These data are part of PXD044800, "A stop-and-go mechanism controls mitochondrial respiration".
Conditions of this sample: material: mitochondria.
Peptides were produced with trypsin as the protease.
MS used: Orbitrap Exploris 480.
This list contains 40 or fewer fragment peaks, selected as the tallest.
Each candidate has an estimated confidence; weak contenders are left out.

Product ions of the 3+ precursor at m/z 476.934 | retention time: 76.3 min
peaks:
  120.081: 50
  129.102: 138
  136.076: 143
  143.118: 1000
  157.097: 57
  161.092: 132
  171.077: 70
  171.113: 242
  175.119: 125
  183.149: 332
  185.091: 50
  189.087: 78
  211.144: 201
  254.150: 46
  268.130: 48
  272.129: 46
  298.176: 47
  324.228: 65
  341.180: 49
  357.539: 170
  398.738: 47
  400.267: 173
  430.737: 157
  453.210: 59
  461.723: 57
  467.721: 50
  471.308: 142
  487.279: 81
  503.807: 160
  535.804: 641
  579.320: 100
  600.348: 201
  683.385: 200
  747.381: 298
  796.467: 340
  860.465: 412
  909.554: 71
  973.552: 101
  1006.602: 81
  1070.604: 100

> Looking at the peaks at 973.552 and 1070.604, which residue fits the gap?
The distance between the peaks is 97.052, which fits the residue mass of proline (P), 97.053.

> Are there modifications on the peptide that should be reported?
Yes, list oxidation on M8.

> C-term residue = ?
Arginine, written R.

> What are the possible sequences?
GITSPILM[Oxidation]EAPKR
Est. probability: 0.99

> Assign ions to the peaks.
175.119 y1+ +R, 400.267 y3+ +PK, 471.308 y4+ +A, 600.348 y5+ +E, 747.381 y6+ +M[Oxidation], 860.465 y7+ +L, 430.737 y7++, 973.552 y8+ +I, 487.279 y8++, 1070.604 y9+ +P, 535.804 y9++, 579.320 y10++ +S, 171.113 b2+ +GI, 683.385 y6-CH4SO+, 796.467 y7-CH4SO+, 398.738 y7-CH4SO++, 909.554 y8-CH4SO+, 1006.602 y9-CH4SO+, 503.807 y9-CH4SO++, 254.150 b3-H2O+, 341.180 b4-H2O+, 143.118 a2+, 157.097 int SP-CO, 161.092 int TS-CO, 171.077 int TS-H2O, 183.149 int PI-CO, 185.091 int SP, 189.087 int TS, 211.144 int PI, 298.176 int SPI, 324.228 int PIL

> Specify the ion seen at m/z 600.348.
It is y5+ at m/z 600.348: the last 5 residues (EAPKR), charge 1+.